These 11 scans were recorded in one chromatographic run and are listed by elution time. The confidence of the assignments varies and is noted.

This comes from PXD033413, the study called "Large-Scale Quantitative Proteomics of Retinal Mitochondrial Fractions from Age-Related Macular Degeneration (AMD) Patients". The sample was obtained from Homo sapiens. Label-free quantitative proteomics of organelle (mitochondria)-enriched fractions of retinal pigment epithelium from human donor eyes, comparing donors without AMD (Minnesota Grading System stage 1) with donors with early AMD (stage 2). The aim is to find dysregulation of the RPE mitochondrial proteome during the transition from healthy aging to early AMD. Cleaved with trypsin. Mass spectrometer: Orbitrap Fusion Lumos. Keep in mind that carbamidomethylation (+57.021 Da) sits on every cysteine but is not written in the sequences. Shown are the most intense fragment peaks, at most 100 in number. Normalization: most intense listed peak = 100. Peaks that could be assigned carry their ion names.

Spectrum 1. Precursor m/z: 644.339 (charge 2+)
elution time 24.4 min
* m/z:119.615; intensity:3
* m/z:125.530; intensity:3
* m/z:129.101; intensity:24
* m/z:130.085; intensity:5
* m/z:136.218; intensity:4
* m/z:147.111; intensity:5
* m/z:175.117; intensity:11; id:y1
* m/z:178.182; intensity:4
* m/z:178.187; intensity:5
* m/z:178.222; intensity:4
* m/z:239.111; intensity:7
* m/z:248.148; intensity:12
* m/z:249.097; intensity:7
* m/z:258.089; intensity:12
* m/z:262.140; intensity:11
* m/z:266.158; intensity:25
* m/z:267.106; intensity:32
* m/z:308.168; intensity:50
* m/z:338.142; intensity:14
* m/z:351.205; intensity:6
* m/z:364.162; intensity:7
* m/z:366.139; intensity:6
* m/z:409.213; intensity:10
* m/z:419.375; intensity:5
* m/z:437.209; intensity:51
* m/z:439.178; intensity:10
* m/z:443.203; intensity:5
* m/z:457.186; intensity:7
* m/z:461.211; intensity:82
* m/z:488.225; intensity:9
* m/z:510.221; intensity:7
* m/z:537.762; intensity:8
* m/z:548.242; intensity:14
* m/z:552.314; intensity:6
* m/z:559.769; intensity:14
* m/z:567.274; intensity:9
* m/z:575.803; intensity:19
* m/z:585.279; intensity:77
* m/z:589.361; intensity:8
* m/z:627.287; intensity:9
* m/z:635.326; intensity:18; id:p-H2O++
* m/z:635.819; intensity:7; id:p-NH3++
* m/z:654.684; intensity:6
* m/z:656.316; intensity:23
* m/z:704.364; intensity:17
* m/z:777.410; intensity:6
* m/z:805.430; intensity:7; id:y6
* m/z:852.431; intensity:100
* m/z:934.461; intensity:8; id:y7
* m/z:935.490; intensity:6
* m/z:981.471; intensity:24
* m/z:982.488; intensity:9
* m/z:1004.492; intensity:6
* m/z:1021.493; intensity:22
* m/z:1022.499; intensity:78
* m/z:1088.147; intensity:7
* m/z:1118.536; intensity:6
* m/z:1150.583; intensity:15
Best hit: KPQELKEMER (prob. 50%); alternatively HKSETDTSLIR as its M+1 isotope (prob. 15%)

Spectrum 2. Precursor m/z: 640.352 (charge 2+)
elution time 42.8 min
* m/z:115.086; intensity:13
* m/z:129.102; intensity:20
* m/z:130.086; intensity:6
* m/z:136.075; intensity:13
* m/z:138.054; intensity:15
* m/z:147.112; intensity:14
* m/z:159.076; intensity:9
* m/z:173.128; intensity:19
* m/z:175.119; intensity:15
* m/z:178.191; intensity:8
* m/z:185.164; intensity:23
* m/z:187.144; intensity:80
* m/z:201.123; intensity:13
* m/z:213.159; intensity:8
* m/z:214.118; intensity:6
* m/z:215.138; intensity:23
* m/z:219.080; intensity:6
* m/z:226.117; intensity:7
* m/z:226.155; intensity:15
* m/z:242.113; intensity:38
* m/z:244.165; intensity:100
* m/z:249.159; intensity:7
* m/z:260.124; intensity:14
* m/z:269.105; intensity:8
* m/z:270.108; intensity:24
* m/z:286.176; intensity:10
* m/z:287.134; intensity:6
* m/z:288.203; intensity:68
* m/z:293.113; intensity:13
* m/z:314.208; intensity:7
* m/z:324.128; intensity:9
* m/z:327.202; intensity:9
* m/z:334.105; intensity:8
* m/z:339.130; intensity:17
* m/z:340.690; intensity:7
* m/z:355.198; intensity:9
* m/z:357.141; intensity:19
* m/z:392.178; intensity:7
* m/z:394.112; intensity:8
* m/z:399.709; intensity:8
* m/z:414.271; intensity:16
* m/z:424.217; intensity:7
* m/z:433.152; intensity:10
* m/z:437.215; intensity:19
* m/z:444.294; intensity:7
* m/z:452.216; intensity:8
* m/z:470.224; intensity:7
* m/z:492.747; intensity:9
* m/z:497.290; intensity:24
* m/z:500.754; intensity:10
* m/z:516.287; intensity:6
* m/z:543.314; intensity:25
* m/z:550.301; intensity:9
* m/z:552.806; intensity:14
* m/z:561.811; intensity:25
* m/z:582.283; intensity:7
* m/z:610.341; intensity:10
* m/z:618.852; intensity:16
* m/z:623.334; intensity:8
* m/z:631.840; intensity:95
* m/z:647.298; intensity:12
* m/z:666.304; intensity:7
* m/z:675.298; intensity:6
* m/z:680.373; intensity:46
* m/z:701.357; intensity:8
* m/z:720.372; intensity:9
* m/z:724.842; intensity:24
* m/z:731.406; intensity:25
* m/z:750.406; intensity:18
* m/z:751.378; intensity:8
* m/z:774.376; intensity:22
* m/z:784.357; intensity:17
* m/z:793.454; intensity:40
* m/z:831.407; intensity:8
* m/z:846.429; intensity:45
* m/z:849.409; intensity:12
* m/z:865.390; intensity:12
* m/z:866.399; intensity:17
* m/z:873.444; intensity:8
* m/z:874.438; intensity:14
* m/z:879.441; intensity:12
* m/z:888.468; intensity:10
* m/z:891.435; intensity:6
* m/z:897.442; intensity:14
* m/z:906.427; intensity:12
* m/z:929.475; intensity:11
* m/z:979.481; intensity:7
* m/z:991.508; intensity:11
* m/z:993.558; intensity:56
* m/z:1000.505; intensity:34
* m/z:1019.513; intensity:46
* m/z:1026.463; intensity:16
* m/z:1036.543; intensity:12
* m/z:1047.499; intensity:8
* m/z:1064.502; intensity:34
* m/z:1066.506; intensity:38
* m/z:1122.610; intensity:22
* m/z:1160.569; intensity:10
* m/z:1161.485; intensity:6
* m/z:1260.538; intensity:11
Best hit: unidentified

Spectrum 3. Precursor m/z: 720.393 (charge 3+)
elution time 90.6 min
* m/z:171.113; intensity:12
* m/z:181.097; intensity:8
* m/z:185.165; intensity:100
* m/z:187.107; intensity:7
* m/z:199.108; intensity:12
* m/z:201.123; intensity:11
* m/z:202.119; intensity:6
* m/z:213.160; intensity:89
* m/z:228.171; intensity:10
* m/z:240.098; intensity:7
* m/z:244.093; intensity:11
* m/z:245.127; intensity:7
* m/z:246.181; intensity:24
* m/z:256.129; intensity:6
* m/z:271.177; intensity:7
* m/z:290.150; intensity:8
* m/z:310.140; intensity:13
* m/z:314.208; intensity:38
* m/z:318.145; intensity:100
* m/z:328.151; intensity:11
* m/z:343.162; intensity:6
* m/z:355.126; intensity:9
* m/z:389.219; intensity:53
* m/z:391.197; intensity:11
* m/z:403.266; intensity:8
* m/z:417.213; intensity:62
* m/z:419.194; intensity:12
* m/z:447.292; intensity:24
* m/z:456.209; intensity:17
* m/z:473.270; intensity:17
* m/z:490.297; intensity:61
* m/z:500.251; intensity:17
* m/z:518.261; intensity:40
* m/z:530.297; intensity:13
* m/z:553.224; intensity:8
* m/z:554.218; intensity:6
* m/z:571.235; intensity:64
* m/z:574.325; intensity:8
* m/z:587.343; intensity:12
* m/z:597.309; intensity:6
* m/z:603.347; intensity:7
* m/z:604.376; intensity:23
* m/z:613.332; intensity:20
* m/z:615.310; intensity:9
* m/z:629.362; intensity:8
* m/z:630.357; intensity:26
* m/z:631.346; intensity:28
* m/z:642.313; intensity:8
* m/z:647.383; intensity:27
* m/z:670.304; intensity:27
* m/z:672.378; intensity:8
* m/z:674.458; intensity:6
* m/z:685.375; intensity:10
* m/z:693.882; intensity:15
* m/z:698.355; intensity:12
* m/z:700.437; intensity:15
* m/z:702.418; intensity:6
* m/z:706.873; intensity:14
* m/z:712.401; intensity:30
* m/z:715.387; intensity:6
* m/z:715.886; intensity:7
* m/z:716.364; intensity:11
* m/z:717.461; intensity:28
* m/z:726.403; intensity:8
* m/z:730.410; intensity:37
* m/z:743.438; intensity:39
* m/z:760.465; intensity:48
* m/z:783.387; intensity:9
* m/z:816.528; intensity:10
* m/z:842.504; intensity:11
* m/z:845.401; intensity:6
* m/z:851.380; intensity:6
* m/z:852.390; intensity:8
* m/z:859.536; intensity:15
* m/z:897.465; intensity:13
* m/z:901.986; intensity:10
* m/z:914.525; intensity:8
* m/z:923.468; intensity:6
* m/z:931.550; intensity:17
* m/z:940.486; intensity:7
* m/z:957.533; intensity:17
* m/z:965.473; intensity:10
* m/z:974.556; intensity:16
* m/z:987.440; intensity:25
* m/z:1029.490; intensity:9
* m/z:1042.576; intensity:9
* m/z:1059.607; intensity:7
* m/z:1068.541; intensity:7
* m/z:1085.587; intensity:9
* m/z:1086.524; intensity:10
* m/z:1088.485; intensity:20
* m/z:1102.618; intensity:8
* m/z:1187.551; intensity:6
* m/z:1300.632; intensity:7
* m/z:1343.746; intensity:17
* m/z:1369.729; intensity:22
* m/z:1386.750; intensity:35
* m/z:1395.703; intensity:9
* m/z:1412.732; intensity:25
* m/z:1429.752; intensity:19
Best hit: unknown

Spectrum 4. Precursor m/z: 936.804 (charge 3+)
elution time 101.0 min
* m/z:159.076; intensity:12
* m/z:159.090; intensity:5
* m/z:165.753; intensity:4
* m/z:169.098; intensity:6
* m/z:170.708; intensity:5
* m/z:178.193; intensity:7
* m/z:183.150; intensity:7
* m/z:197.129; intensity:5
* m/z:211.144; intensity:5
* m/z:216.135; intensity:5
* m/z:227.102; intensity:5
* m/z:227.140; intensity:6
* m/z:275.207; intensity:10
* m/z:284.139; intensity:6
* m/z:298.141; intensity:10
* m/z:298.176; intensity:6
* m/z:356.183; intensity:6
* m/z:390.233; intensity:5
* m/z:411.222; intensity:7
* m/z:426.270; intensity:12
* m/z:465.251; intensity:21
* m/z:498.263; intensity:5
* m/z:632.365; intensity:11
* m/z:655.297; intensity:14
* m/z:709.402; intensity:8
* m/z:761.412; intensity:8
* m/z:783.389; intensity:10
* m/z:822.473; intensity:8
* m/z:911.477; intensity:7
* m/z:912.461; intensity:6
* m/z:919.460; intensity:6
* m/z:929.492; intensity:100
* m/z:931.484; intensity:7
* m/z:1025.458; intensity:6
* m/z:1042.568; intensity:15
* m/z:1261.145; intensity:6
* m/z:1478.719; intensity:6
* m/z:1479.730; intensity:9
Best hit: no confident match

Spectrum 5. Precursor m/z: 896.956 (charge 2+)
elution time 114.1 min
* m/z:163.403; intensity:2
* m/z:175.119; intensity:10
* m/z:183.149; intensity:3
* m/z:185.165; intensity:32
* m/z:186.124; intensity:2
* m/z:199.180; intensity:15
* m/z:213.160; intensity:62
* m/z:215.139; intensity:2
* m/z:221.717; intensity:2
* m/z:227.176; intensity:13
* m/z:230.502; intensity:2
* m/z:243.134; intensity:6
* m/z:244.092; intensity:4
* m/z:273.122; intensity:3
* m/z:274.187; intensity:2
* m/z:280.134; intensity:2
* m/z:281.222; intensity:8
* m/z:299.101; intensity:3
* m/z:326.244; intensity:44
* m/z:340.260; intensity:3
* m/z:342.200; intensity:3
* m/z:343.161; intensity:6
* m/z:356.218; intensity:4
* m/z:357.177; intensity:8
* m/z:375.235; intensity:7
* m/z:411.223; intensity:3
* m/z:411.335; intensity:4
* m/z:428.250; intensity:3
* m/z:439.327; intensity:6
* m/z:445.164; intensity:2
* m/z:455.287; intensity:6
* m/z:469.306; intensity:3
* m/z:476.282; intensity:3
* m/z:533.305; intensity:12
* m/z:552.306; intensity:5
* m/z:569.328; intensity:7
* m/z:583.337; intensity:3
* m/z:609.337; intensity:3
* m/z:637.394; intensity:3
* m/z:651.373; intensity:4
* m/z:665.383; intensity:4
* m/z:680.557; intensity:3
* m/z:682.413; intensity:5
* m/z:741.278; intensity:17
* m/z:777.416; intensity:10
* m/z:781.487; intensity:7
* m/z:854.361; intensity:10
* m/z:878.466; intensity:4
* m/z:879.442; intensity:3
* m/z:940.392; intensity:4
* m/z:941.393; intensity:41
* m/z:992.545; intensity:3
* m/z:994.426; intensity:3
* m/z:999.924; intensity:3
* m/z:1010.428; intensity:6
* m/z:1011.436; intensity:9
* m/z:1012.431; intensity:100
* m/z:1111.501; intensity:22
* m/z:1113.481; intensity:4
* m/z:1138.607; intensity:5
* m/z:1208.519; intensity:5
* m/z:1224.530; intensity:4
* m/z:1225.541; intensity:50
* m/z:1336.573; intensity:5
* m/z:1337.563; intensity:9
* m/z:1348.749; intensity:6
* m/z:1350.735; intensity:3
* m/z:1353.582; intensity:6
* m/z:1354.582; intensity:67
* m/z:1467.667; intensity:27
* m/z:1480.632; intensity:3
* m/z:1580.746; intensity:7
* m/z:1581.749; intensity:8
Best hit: none found

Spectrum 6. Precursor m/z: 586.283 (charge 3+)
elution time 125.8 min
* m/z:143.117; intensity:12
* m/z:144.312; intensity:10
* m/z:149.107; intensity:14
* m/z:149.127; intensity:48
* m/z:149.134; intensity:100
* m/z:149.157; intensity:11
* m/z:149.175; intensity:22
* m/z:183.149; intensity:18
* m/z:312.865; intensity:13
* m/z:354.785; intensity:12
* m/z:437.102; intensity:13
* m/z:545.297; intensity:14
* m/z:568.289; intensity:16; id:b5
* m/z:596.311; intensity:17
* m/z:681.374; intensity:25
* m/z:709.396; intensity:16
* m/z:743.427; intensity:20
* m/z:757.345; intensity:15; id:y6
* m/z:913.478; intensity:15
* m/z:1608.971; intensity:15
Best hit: HVLSMDGFLSYLCSK (prob. 60%)

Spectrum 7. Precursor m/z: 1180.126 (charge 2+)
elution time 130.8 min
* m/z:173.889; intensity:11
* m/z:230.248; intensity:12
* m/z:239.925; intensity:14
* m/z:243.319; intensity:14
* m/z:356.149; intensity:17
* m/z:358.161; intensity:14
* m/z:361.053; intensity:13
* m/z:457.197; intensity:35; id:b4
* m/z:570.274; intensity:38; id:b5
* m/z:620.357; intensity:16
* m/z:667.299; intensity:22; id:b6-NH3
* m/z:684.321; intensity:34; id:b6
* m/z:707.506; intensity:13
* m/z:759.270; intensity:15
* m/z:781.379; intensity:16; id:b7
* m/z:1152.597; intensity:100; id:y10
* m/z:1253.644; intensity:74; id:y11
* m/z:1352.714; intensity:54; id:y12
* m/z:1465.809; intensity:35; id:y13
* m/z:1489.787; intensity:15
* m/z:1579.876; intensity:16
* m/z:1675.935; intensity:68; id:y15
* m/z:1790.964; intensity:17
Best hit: TPEELNPIIVTPPIQAIDQDR (prob. 90%)
PTMs: none
Matched intensity: 72%
Protein match: Protocadherin-15 (PCDH15, Q96QU1)
Order not fixed by the main ion series: T1-E4, P12-R21

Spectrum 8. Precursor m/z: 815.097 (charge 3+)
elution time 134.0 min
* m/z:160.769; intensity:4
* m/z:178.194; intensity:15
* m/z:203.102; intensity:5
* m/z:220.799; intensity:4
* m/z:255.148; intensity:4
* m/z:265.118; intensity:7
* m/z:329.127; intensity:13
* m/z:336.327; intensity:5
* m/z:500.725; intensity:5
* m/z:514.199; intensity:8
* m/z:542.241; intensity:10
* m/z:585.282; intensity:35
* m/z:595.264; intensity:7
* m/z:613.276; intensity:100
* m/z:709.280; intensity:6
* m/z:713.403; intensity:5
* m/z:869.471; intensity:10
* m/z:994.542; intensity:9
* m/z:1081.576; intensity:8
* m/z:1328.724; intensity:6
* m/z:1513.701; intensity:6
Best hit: unknown

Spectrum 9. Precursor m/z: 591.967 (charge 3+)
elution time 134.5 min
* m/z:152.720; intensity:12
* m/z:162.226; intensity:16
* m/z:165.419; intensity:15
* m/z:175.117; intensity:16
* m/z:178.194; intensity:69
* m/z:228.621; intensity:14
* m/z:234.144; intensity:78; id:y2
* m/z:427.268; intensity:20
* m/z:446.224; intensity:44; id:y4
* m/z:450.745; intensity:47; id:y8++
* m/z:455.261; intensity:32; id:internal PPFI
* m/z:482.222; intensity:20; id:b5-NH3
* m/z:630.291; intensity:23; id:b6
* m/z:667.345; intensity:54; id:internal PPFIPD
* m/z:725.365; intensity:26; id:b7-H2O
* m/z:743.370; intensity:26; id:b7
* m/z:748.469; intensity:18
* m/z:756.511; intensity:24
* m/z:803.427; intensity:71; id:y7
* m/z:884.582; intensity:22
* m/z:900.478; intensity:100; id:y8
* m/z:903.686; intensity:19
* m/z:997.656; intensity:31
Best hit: QLEAGMLMPPFIPDSK (prob. 90%)
PTMs: none
Matched intensity: 65%
Protein match: Rhodopsin kinase GRK1 (GRK1, Q15835)
Order not fixed by the main ion series: Q1-M6, P10-I12, P13-D14, S15-K16

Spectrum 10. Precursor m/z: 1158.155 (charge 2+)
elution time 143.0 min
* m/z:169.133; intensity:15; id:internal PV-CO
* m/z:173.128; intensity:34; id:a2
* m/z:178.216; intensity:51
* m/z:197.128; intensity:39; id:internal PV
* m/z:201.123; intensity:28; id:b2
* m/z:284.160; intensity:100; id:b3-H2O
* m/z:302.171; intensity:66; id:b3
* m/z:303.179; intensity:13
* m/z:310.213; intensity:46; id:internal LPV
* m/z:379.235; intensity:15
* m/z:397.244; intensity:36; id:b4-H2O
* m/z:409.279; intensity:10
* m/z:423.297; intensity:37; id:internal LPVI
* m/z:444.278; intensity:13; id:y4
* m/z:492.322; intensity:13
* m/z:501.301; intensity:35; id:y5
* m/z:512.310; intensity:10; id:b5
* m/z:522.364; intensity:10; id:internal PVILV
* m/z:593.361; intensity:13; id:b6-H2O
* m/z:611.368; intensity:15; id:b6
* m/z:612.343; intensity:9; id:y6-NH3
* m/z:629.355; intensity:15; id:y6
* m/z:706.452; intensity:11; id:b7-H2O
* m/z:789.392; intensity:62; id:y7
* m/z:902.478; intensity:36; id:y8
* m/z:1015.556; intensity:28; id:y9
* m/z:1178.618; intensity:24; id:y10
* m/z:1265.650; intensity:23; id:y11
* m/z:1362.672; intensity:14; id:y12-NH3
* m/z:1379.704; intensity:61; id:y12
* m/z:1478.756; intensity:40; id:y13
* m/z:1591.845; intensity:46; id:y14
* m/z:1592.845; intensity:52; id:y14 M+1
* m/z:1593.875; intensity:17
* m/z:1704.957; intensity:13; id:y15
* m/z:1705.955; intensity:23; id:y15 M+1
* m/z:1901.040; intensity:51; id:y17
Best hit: SITLPVILVNSYLICQGPLSK (prob. 99%)
PTMs: only the fixed ones
Matched intensity: 89%
Protein match: Leucine-rich repeat, immunoglobulin-like domain and transmembrane domain-containing protein 2 (LRIT2, A6NDA9)
Order not fixed by the main ion series: S1-I2, P18-K21

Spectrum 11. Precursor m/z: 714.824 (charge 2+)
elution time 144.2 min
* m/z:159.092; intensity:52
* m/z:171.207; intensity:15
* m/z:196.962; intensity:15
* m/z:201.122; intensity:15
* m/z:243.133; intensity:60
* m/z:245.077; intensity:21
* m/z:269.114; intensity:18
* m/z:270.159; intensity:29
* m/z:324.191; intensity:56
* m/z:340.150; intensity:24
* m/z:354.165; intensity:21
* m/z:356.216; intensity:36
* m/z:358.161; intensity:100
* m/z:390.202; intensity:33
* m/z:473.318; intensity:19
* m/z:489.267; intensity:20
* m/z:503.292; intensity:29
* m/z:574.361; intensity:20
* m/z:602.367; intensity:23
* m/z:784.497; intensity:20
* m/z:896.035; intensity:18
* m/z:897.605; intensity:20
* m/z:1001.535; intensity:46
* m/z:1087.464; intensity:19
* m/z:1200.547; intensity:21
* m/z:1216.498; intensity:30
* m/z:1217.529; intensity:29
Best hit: no reliable match